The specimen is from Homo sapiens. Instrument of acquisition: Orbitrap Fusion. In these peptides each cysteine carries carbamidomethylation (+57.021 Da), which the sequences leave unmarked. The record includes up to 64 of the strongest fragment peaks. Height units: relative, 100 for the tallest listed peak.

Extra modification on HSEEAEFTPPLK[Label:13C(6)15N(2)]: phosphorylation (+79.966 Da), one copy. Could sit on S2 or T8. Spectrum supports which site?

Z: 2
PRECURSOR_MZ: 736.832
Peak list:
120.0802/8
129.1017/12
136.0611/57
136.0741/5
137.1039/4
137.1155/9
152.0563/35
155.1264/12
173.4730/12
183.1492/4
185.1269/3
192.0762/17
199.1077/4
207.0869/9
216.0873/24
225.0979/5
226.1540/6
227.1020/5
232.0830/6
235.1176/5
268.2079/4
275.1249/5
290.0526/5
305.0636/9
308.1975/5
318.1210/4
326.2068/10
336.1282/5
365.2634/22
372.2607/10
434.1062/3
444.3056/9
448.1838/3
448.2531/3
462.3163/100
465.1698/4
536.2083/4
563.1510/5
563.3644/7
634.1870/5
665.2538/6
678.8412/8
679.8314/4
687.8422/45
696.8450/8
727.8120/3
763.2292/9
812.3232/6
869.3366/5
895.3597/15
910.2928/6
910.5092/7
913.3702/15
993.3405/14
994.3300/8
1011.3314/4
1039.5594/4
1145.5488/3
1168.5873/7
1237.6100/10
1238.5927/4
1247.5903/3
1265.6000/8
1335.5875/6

b2+ at 305.0636, b6+ at 763.2292 and y8+ at 910.5092 will fit S2 but will not fit T8. The modification is assigned to S2: HS[Phospho]EEAEFTPPLK[Label:13C(6)15N(2)].

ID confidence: 0.99
Assigned peaks: immonium F = 120.0802 | y1-H2O+ = 137.1155 | y1+ = 155.1264 | internal-TP = 199.1077 | b2-H3PO4+ = 207.0869 | y2+ = 268.2079 | b2+ = 305.0636 | internal-PPL = 308.1975 | b3-H3PO4+ = 336.1282 | y3+ = 365.2634 | b3+ = 434.1062 | y4-H2O+ = 444.3056 | y4+ = 462.3163 | b4-H3PO4+ = 465.1698 | b5-H3PO4+ = 536.2083 | b4+ = 563.1510 | y5+ = 563.3644 | b5+ = 634.1870 | b6-H3PO4+ = 665.2538 | p-H3PO4++ = 687.8422 | p-H2O++ = 727.8120 | b6+ = 763.2292 | b7-H3PO4+ = 812.3232 | b7+ = 910.2928 | y8+ = 910.5092 | b8-H3PO4+ = 913.3702 | b8-H2O+ = 993.3405 | b8-H2O+ isotope = 994.3300 | b8+ = 1011.3314 | y9+ = 1039.5594 | y10+ = 1168.5873 | y11-H3PO4+ = 1237.6100 | y11-H3PO4+ isotope = 1238.5927 | y11+ = 1335.5875